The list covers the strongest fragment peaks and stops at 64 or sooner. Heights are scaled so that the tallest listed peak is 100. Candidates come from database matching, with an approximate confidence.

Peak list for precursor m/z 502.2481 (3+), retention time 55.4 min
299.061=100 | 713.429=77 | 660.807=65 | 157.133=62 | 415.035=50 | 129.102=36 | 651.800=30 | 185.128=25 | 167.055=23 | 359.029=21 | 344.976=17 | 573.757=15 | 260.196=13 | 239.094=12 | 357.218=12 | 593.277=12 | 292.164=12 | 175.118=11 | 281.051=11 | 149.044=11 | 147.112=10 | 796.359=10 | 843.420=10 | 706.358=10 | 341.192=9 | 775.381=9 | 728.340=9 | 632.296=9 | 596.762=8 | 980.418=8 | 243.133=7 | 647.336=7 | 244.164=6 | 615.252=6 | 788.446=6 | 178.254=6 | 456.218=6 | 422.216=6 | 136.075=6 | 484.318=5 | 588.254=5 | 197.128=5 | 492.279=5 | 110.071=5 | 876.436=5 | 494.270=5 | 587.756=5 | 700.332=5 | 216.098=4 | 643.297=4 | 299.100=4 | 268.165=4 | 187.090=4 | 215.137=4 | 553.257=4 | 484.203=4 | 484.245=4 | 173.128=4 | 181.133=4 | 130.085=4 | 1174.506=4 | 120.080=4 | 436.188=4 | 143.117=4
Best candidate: ALGGTFDHIHDGHK
Est. probability: 99%
Modifications: none | Formula: C66H97N21O20 | Error: +0.4 ppm | Explained intensity: 36% | Cleavages seen: 9 of 13 | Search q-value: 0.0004 | Order taken from the database: A1-L2, G4-T5, F6-D7, G12-H13
Explained peaks:
Imm-H: 110.071
Imm-F: 120.080
y1-H2O: 129.102
y1-NH3: 130.085
y1: 147.112
a2: 157.133
b2: 185.128
internal GGT: 216.098
y3: 341.192
y7²⁺: 422.216
y4: 456.218
y9²⁺: 553.257
y5: 593.277
y11²⁺: 632.296
y12-H2O²⁺: 651.800
y12²⁺: 660.807
y6: 706.358
y7: 843.420

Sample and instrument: Yeast (Saccharomyces cerevisiae) strains expressing HA-tagged Tom40 or a Tom40-18 variant were compared with a pdr5-deletion strain carrying the empty p426-ADH vector, four replicates each. The design likely probes proteins associated with the mitochondrial outer membrane translocase Tom40. Sample details: organism: Saccharomyces cerevisiae. Proteolysis was carried out with trypsin. Acquired with HCD fragmentation.